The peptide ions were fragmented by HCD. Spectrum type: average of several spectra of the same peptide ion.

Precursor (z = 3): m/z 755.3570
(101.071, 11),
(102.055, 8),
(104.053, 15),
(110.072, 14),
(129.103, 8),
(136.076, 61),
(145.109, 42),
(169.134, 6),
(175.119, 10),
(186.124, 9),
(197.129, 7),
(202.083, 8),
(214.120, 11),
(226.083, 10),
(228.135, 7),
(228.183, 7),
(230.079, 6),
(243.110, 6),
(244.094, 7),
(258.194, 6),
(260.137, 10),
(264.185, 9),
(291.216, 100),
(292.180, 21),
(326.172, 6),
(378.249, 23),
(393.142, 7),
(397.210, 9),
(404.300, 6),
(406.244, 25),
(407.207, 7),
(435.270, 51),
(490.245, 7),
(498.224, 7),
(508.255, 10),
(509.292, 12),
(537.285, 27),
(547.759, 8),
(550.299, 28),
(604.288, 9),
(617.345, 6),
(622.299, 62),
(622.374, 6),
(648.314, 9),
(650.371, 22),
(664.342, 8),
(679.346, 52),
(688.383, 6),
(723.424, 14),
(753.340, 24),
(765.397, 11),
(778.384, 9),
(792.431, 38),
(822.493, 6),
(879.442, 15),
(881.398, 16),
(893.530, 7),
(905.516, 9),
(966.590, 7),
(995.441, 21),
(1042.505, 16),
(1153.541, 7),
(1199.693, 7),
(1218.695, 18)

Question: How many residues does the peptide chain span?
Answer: The peptide has 16 residues.

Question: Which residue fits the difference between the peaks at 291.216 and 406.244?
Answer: A gap of 115.028 fits aspartate (D), residue mass 115.027.

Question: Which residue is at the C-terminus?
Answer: The residue is lysine (K).

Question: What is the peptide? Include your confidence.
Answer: [iTRAQ4plex]-DFTNMQNVQYNDLMDK[iTRAQ4plex] (prob. 0.99)

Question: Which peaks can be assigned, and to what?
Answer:
291.216  y1
406.244  y2
537.285  y3
650.371  y4
765.397  y5
879.442  y6
1042.505  y7
260.137  b1
407.207  b2
508.255  b3
622.299  b4
753.340  b5
881.398  b6
995.441  b7
1153.541  y8-NH3
490.245  b3-H2O
604.288  b4-H2O
186.124  int. NV-CO
202.083  int. ND-CO
214.120  int. NV
228.135  int. VQ
230.079  int. ND
243.110  int. QN
393.142  int. YND
101.071  Q immonium
104.053  M immonium
136.076  Y immonium
145.109  intact tag